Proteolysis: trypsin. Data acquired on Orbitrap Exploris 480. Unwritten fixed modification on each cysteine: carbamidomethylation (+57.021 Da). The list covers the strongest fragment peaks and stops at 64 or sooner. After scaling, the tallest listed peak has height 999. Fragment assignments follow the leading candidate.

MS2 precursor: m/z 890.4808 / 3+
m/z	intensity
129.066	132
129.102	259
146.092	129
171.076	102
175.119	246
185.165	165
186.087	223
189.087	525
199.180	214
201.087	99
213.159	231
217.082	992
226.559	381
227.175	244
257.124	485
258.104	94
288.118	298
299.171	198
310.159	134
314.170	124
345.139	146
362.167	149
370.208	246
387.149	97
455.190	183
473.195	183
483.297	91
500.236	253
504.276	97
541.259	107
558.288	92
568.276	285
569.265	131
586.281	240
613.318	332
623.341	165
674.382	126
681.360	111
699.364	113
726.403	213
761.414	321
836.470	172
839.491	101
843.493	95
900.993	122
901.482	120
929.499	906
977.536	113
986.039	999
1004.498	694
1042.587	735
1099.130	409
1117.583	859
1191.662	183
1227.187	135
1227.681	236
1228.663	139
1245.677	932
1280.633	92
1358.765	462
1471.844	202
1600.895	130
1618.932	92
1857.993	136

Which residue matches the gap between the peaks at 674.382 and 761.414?
The distance between the peaks is 87.032, which fits the residue mass of serine (S), 87.032.

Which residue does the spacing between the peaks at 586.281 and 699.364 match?
Observed difference: 113.083. Matching residue: leucine or isoleucine (L/I). Residue mass: 113.084.

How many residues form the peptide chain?
Length: 25 residues.

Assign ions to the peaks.
129.07 (AG internal); 175.12 (y1); 186.09 (GQ internal); 189.09 (a2); 199.18 (LI-28 internal); 201.09 (EA internal); 217.08 (b2); 227.18 (LI internal); 257.12 (AGQ internal); 288.12 (b3); 299.17 (GQL internal); 314.17 (AEL internal); 345.14 (b4); 370.21 (AGQL internal); 387.15 (GEAE internal); 455.19 (b5-18); 473.20 (b5); 504.28 (y4); 558.29 (a6); 568.28 (b6-18); 586.28 (b6); 623.34 (y11^2); 674.38 (y6); 681.36 (b7-18); 699.36 (b7); 761.41 (y7); 836.47 (y15^2); 900.99 (y16^2); 929.50 (y17^2); 977.54 (y18-17^2); 986.04 (y18^2); 1004.50 (y9); 1042.59 (y19^2); 1099.13 (y20^2); 1117.58 (y10); 1191.66 (y22^2); 1227.19 (y23^2); 1227.68 (y11-18); 1228.66 (y11-17); 1245.68 (y11); 1358.77 (y12); 1471.84 (y13); 1600.90 (y14); 1857.99 (y17)

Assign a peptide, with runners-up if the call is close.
{"SEAGQLILGEAELIKLNESGLSLER": "99%"}

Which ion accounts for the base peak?
The signal at m/z 986.039 corresponds to y18^2, namely the last 18 residues (LGEAELIKLNESGLSLER), charge 2+.

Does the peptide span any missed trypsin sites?
Number missed: 1, directly after K15.

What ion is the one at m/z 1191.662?
Ion: y22^2. m/z: 1191.662. Corresponds to the last 22 residues (GQLILGEAELIKLNESGLSLER), charge 2+.

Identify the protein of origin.
Maltose/maltodextrin transport system permease protein (Ferpe_0983, H9UC50), residues 155 to 179.